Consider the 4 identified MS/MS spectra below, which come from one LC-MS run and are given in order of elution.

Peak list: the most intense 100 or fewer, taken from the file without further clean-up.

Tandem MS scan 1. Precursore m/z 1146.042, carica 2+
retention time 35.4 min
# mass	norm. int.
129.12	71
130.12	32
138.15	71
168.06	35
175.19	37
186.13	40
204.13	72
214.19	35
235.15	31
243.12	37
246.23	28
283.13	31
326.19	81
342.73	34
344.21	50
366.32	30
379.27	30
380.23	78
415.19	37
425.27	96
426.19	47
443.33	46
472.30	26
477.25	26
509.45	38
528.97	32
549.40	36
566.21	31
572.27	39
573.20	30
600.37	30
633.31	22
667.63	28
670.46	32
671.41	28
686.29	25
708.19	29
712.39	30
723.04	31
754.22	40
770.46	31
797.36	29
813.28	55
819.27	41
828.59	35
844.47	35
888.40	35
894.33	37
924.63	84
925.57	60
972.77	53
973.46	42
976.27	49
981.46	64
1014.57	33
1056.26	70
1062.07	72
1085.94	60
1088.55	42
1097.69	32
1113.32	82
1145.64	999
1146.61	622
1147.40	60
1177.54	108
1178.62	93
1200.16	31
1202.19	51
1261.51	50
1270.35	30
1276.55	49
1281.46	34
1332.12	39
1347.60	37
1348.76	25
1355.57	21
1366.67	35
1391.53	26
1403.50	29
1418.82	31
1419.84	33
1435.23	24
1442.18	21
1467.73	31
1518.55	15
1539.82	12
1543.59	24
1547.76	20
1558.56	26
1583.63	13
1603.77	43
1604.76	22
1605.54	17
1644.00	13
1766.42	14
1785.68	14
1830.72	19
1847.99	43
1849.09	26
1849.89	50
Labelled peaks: 129.12 = b2, 243.12 = b3, 246.23 = y2, 326.19 = b4-H2O, 344.21 = b4, 425.27 = b5-H2O, 443.33 = b5, 472.30 = y4-H2O, 670.46 = b7-NH3, 797.36 = b9-H2O, 924.63 = y23++, 1014.57 = b12, 1177.54 = y15, 1178.62 = y15 M+1, 1276.55 = y16, 1347.60 = y17, 1348.76 = y17 M+1, 1418.82 = y18, 1419.84 = y18 M+1, 1467.73 = b19-H2O, 1603.77 = y21, 1604.76 = y21 M+1, 1847.99 = y23, 1849.09 = y23 M+1
Call: AGNTVPFGAGAAVGGSGGGGGGGSEDVK at M+1 - 90%
Modifications: none | Explained intensity: 21% | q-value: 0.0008 | Stretches of unproven order: A1-G2, P6-F7, G8-G10, G14-D26, V27-K28

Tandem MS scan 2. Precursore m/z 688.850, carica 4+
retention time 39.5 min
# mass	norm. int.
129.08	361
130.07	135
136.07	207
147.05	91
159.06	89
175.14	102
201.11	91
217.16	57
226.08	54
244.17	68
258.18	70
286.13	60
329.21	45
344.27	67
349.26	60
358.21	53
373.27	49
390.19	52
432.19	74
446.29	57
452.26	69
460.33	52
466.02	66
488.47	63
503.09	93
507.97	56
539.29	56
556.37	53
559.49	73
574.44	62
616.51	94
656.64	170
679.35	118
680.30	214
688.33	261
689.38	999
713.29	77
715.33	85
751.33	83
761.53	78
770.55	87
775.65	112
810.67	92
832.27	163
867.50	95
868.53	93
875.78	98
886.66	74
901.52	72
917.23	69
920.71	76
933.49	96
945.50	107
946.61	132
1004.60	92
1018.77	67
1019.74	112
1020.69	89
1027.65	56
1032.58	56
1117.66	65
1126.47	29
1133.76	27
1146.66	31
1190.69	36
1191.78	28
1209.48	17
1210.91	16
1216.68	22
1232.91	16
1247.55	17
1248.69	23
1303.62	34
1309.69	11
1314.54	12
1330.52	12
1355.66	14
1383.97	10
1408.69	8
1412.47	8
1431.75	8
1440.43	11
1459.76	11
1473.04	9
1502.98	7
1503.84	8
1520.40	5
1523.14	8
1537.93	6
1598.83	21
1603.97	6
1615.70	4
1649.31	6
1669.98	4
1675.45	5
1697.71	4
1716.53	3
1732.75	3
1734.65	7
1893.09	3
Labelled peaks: 129.08 = y1-H2O, 136.07 = Y immonium, 147.05 = y1, 258.18 = y2-H2O, 358.21 = b6++, 373.27 = b3, 390.19 = y3, 432.19 = b7++, 488.47 = b4, 503.09 = y4, 616.51 = y5 or b5, 713.29 = y6, 715.33 = b6, 867.50 = y14++, 901.52 = b8-H2O, 917.23 = y15++, 945.50 = y16++, 1133.76 = b10, 1146.66 = y9, 1248.69 = b11, 1503.84 = y12
Call: KMIDKVFGVDDNQDYNRPIINEK at M+1 - 95%
Modifications: none | Explained intensity: 25% | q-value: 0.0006 | Stretches of unproven order: K1-I3, K5-V6, N12-D14, Y15-R17, P18-I19, N21-E22

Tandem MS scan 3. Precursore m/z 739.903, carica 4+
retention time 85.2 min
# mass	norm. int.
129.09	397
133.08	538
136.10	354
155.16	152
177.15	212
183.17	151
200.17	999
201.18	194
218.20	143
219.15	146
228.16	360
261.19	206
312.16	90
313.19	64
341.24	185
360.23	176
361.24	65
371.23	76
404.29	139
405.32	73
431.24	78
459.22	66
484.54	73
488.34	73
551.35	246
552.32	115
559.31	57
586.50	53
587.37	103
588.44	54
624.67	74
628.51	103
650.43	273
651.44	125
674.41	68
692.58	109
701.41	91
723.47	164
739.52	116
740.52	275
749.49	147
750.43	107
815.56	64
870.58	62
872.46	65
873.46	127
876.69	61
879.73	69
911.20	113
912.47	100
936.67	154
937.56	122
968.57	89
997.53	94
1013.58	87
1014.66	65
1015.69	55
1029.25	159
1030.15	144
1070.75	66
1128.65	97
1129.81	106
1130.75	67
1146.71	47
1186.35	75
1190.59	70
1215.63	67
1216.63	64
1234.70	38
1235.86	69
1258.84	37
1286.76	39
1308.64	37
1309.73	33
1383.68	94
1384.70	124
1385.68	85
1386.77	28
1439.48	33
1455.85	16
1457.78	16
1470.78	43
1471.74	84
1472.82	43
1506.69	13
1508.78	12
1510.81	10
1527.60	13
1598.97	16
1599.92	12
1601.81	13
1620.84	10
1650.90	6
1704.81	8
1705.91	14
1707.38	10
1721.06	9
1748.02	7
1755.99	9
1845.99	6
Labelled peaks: 129.09 = y1-H2O, 136.10 = Y immonium, 200.17 = a2 or y2-H2O, 218.20 = y2, 228.16 = b2, 341.24 = b3, 404.29 = y4, 488.34 = b4, 551.35 = y5, 552.32 = y5 M+1, 587.37 = b5, 588.44 = b5 M+1, 650.43 = y6, 651.44 = y6 M+1, 692.58 = y13++, 749.49 = y7, 873.46 = y16++, 912.47 = y8, 1013.58 = y9, 1014.66 = y9 M+1, 1029.25 = y19++, 1128.65 = y10, 1215.63 = y11, 1216.63 = y11 M+1, 1234.70 = y23++, 1286.76 = y12, 1383.68 = y13, 1470.78 = y14
Call: NILFVIAKPDVFKSPASDTYVVFGEAK at M+1 - 99%
Modifications: none | Explained intensity: 45% | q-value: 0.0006 | Stretches of unproven order: N1-I2, I6-K8, P9-V11, F12-K13, G24-E25, A26-K27

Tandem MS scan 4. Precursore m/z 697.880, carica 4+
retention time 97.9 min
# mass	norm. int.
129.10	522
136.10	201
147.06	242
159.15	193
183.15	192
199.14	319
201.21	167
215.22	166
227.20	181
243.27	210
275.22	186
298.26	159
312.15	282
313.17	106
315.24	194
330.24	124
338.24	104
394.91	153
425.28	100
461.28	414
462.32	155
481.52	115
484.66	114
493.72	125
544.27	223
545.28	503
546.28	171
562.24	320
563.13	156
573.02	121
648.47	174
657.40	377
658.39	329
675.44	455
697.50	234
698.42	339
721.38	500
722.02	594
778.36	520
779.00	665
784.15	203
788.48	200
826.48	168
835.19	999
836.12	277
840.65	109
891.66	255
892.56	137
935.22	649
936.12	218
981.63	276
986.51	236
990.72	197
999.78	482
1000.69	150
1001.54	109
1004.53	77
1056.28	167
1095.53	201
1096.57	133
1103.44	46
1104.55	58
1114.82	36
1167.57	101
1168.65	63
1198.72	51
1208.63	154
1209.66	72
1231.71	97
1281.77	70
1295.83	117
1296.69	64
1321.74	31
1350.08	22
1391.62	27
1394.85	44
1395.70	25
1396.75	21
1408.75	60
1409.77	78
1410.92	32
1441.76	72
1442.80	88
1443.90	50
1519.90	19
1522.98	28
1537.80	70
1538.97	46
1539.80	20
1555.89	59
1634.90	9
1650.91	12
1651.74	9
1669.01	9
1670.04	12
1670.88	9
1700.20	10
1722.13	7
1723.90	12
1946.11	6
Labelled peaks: 129.10 = y1-H2O, 147.06 = y1, 159.15 = W immonium, 275.22 = y2, 338.24 = b6++, 394.91 = b7++, 461.28 = y3, 462.32 = y3 M+1, 481.52 = y11+++, 544.27 = b5-H2O, 545.28 = b5-NH3, 546.28 = b5-NH3 M+1, 562.24 = b5, 563.13 = b5 M+1, 657.40 = b6-H2O, 675.44 = b6, 721.38 = y11++ or b13++, 778.36 = y12++ or b14++, 788.48 = b7, 835.19 = y13++, 891.66 = y14++, 935.22 = y15++, 986.51 = b9-H2O, 990.72 = y16-H2O++, 999.78 = y16++, 1004.53 = b9, 1056.28 = y17++, 1103.44 = y8, 1231.71 = y9, 1555.89 = y12, 1669.01 = y13
Call: QFTNALLESLINPLQERIEDWKK at M+3 - 99%
Modifications: none | Explained intensity: 50% | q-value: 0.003 | Stretches of unproven order: Q1-A5, P13-L14, E16-D20

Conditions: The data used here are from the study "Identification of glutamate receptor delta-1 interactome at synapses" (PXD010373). Species sampled: Mus musculus. The proteins had been digested by trypsin. The instrument in this experiment was Orbitrap Fusion Lumos; ions were fragmented by HCD. MS2 resolution: low (0.5 m/z tolerance).